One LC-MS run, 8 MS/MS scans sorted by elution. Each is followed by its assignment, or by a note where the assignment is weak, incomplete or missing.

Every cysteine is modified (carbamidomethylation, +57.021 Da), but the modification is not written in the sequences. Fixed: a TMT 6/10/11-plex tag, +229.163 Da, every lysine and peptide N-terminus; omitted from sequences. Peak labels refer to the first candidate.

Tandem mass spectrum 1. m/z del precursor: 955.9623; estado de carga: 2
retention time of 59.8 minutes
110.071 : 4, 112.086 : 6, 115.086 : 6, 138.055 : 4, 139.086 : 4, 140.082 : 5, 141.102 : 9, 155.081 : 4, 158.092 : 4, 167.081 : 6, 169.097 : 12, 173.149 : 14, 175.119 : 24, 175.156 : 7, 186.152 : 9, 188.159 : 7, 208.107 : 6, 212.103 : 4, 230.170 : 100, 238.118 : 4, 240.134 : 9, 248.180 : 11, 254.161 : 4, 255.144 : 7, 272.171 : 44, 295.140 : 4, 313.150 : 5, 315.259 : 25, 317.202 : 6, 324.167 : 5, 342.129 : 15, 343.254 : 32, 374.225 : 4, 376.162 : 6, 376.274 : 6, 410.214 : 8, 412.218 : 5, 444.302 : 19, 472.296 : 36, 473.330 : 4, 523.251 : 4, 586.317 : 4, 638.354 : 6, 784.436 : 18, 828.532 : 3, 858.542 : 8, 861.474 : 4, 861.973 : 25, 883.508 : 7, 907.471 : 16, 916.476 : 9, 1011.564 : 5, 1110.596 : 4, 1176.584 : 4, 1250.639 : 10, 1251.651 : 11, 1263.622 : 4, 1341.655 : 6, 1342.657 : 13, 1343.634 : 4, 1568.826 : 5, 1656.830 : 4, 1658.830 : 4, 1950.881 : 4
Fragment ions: {"112.086": "imm. R-NH3", "158.092": "y1-NH3", "175.119": "y1", "230.170": "whole tag", "254.161": "y2-H2O", "255.144": "y2-NH3", "272.171": "y2", "295.140": "internal PTN-H2O", "313.150": "internal PTN", "315.259": "a1", "343.254": "b1", "412.218": "internal PTNV", "444.302": "a2", "472.296": "b2", "784.436": "b5", "883.508": "b6", "1011.564": "b7", "1341.655": "y12-H3PO4"}
Interpretation: LEPTNVQTVTCS[Phospho]PR [90%] / LEPTNVQT[Phospho]VTCSPR [5%]
Mods: phosphorylation on S12 | Backbone bonds with an ion: 7 of 13 | Observed mass: 1909.910 Da

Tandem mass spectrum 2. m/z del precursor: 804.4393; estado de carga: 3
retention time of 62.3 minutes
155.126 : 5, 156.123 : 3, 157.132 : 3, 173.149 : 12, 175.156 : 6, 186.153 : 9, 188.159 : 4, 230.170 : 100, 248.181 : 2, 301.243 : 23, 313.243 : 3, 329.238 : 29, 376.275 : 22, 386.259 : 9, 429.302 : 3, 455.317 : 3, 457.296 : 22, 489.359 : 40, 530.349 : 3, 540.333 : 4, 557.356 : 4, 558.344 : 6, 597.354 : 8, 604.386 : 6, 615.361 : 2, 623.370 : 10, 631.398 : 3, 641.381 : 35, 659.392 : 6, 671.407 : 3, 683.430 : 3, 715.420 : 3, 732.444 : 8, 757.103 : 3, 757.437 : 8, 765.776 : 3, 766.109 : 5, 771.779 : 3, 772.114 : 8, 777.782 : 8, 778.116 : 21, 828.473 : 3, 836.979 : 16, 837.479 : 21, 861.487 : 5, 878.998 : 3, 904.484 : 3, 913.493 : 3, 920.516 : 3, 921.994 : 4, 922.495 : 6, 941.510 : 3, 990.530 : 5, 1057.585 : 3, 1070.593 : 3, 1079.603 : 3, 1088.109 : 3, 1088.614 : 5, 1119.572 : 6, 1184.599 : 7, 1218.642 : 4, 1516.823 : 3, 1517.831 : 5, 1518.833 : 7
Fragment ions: {"230.170": "whole tag", "301.243": "a1", "329.238": "b1", "376.275": "y1", "429.302": "a2", "455.317": "internal PK", "457.296": "b2", "489.359": "y2", "530.349": "a3", "540.333": "b3-H2O", "558.344": "b3", "604.386": "y3", "641.381": "b4-H3PO4", "683.430": "internal PKVE", "715.420": "y4-NH3", "732.444": "y4", "771.779": "parent-H3PO4+++", "772.114": "parent-H3PO4+++ isotope", "828.473": "y10-NH3++", "836.979": "y10++", "837.479": "y10++ isotope", "861.487": "y5", "941.510": "internal PKVEEE", "990.530": "y6", "1119.572": "y7", "1218.642": "y8"}
Interpretation: VQTT[Phospho]PKVEEEQDLK [98%]
Mods: phosphorylation on T4 | Backbone bonds with an ion: 12 of 13 | Observed mass: 2410.296 Da

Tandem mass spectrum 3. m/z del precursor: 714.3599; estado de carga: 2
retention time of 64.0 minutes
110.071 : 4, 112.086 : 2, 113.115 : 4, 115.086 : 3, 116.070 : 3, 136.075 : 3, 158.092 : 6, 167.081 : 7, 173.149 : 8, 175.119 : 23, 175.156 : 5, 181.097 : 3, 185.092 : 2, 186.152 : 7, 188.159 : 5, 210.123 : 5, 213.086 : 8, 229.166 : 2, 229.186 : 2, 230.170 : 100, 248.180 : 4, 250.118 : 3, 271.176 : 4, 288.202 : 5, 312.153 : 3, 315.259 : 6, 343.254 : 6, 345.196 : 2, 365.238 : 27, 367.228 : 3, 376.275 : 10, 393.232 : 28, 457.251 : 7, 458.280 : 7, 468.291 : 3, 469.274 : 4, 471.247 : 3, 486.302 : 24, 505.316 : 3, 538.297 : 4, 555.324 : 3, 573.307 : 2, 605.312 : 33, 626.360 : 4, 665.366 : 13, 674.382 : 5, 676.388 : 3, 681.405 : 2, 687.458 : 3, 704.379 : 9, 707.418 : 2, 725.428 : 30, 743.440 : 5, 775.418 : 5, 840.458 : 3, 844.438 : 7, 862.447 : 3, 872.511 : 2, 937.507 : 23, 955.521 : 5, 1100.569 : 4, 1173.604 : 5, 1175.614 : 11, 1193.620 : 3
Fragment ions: {"112.086": "imm. R-NH3", "136.075": "imm. Y", "158.092": "y1-NH3", "175.119": "y1", "185.092": "internal PD-CO", "213.086": "internal PD", "230.170": "whole tag", "271.176": "y2-NH3", "288.202": "y2", "312.153": "internal PDV", "365.238": "a1", "393.232": "b1", "468.291": "y4-H2O", "469.274": "y4-NH3", "486.302": "y4", "555.324": "y5-H3PO4", "605.312": "b3", "626.360": "y6-H3PO4", "665.366": "parent-H3PO4++", "676.388": "a4", "704.379": "b4", "725.428": "y7-H3PO4", "775.418": "b5", "840.458": "y8-H3PO4", "844.438": "b6-H3PO4", "937.507": "y9-H3PO4"}
Interpretation: YPDVAS[Phospho]PTLR [99%]
Mods: phosphorylation on S6 | Backbone bonds with an ion: 7 of 9 | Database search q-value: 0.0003 | Observed mass: 1426.705 Da

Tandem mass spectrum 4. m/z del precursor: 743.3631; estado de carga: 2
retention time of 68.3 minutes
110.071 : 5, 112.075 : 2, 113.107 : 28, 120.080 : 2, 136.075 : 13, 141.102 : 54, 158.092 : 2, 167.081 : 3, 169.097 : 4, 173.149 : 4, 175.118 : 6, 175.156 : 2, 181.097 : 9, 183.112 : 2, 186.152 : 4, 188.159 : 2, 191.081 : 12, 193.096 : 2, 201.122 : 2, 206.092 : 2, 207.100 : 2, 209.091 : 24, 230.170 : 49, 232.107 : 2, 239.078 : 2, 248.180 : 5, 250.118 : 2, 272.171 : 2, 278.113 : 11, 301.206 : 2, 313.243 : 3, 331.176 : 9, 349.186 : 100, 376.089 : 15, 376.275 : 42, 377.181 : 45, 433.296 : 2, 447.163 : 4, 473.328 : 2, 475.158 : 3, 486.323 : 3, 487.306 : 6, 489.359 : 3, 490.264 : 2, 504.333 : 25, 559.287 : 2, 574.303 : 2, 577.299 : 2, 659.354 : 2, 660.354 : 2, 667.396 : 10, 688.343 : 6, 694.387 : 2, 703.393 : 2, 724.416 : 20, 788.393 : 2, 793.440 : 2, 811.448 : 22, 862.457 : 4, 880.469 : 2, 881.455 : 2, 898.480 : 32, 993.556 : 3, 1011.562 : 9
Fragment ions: {"110.071": "imm. H", "120.080": "imm. F", "158.092": "y1-NH3", "175.118": "y1", "230.170": "whole tag", "331.176": "y3-H2O", "349.186": "y3", "667.396": "b4"}
Interpretation: GRHSVGFS[Phospho]SSR [35%] / GRHSVGFSSS[Phospho]R [25%] / GRHSVGFSS[Phospho]SR [20%]
Observed mass: 1484.712 Da

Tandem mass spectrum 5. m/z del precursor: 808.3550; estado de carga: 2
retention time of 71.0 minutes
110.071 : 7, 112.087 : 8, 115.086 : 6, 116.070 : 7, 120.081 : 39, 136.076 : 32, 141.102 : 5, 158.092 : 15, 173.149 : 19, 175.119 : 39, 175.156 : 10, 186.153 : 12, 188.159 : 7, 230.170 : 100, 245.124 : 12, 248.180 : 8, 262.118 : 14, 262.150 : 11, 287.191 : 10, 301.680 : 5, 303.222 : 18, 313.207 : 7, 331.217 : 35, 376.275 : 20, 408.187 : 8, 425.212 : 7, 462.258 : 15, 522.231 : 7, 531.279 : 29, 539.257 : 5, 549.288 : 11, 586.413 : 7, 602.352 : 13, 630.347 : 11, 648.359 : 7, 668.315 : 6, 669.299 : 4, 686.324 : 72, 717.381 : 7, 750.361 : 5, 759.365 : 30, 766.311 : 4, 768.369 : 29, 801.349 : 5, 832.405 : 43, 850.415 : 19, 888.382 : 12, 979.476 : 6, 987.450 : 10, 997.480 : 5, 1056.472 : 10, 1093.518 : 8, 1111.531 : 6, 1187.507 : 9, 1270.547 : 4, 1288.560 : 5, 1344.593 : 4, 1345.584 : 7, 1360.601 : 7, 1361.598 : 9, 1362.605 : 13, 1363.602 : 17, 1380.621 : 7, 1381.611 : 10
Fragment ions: {"112.087": "imm. R-NH3", "120.081": "imm. F", "136.076": "imm. Y", "158.092": "y1-NH3", "175.119": "y1", "230.170": "whole tag", "245.124": "y2-NH3", "262.118": "internal FN", "262.150": "y2", "303.222": "a1", "331.217": "b1", "408.187": "y3-NH3", "425.212": "y3", "462.258": "b2", "522.231": "y4-NH3", "531.279": "b3-H3PO4", "539.257": "y4", "630.347": "b4-H3PO4", "668.315": "y5-H2O", "669.299": "y5-NH3", "686.324": "y5", "717.381": "b5-H3PO4", "759.365": "parent-H3PO4++", "801.349": "y6", "832.405": "b6-H3PO4", "888.382": "y7", "979.476": "b7-H3PO4", "987.450": "y8", "1056.472": "y9-H3PO4", "1093.518": "b8-H3PO4", "1187.507": "y10-H3PO4"}
Interpretation: TMS[Phospho]VSDFNYSR [80%] / TMSVS[Phospho]DFNYSR [15%]
Observed mass: 1614.695 Da

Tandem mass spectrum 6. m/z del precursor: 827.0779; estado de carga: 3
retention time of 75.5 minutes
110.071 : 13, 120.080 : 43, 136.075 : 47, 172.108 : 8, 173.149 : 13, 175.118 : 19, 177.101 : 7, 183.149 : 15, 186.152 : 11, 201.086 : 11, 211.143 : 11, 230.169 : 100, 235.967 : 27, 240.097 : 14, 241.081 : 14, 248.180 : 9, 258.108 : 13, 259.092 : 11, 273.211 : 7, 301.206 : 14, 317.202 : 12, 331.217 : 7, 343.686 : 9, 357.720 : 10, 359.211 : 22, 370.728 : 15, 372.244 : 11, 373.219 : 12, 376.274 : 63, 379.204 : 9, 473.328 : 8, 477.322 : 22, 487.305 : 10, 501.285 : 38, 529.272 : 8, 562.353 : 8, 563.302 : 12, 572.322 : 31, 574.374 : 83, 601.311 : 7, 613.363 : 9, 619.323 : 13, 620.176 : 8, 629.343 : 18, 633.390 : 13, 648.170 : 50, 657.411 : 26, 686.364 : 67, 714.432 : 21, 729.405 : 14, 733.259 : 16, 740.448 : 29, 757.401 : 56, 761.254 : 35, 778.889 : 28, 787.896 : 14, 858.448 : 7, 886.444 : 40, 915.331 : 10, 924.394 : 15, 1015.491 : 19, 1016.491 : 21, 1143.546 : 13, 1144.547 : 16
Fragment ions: {"120.080": "imm. F", "136.075": "imm. Y", "201.086": "internal AE", "230.169": "whole tag", "240.097": "internal EQ-H2O", "241.081": "internal EE-H2O", "258.108": "internal EQ", "259.092": "internal EE", "273.211": "a1", "301.206": "b1", "372.244": "b2", "376.274": "y1", "477.322": "y2", "501.285": "b3", "572.322": "b4", "574.374": "y3", "629.343": "b5", "657.411": "y4-H3PO4", "686.364": "b6", "729.405": "a7", "757.401": "b7", "858.448": "a8", "886.444": "b8", "1015.491": "b9", "1016.491": "b9 isotope", "1143.546": "b10", "1144.547": "b10 isotope"}
Interpretation: AAEAGGAEEQYGFLTT[Phospho]PTK [95%]
Mods: phosphorylation on T16 | Backbone bonds with an ion: 13 of 18 | Observed mass: 2478.212 Da

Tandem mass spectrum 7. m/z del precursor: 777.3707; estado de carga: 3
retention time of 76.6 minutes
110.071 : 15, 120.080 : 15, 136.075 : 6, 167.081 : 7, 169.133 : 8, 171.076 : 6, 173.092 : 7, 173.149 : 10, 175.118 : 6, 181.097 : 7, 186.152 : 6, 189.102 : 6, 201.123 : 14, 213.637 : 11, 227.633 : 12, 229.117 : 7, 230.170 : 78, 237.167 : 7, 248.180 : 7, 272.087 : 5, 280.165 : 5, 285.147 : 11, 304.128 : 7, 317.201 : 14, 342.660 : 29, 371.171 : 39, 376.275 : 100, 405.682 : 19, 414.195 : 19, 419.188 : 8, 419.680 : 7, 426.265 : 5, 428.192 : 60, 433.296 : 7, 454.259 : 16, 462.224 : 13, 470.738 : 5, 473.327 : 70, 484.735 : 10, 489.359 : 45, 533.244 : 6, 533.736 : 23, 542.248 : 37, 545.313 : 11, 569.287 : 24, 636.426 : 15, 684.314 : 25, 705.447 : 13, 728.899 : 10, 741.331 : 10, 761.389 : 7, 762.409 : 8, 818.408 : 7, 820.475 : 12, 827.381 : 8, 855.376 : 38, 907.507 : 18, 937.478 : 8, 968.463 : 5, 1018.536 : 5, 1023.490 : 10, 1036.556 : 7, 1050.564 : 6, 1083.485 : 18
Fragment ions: {"110.071": "imm. H", "120.080": "imm. F", "201.123": "internal ID-CO", "227.633": "b2++", "229.117": "internal ID", "230.170": "whole tag", "285.147": "b3++", "317.201": "b1", "342.660": "b4++", "371.171": "b5++", "376.275": "y1", "419.188": "b6-H2O++", "419.680": "b6-NH3++", "426.265": "a2", "428.192": "b6++", "454.259": "b2", "484.735": "b7++", "489.359": "y2", "533.244": "b8-H2O++", "533.736": "b8-NH3++", "542.248": "b8++", "569.287": "b3", "636.426": "y3", "684.314": "b4", "705.447": "y4-H3PO4", "741.331": "b5", "820.475": "y5-H3PO4", "827.381": "a6", "855.376": "b6", "907.507": "y6-H3PO4", "968.463": "b7", "1036.556": "y7-H3PO4", "1083.485": "b8"}
Interpretation: SHDDGNIDLESDS[Phospho]FLK [98%]
Mods: phosphorylation on S13 | Backbone bonds with an ion: 11 of 15 | Observed mass: 2329.090 Da

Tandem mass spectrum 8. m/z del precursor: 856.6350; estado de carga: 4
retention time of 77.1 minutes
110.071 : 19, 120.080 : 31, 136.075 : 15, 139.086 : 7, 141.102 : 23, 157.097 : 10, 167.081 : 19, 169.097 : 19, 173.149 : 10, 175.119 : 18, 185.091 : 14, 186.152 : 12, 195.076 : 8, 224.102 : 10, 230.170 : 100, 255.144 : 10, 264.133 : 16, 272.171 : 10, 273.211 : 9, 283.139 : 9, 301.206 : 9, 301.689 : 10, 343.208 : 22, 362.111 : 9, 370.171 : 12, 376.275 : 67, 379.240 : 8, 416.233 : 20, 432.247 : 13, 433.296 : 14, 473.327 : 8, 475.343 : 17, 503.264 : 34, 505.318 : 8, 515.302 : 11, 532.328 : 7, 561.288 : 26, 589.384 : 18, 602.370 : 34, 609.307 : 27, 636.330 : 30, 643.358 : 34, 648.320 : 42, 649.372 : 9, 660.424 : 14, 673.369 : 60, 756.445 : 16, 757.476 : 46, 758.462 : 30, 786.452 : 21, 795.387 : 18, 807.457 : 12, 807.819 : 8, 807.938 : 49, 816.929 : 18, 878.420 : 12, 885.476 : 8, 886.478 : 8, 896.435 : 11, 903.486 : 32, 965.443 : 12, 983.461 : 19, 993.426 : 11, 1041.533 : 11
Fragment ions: {"110.071": "imm. H", "120.080": "imm. F", "136.075": "imm. Y", "230.170": "whole tag", "273.211": "a1", "301.206": "b1", "301.689": "y3++", "376.275": "y1", "416.233": "b2", "505.318": "y2", "515.302": "b3", "602.370": "y3", "643.358": "b4", "756.445": "b5", "886.478": "b6-NH3"}
Interpretation: ADVQLFM[Oxidation]DDDSYSHHSGLEY[Phospho]ADPEK [35%] / ADVQLFM[Oxidation]DDDSY[Phospho]SHHSGLEYADPEK [15%] / ADVQLFM[Oxidation]DDDSYSHHS[Phospho]GLEYADPEK [15%] / ADVQLFM[Oxidation]DDDS[Phospho]YSHHSGLEYADPEK [10%]
Observed mass: 3422.511 Da

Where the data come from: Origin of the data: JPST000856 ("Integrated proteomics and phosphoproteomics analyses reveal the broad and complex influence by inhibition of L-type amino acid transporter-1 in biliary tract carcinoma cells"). The sample was taken from Homo sapiens. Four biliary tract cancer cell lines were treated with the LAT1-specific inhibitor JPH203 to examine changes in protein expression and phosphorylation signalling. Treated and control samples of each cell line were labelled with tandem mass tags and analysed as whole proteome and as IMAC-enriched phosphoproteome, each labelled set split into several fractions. Conditions of this sample: strain: HuCCT1; material: biliary tract cancer cells; extract: IMAC phosphopeptide enrichment. Protein digestion was performed with trypsin. Measured on Q Exactive.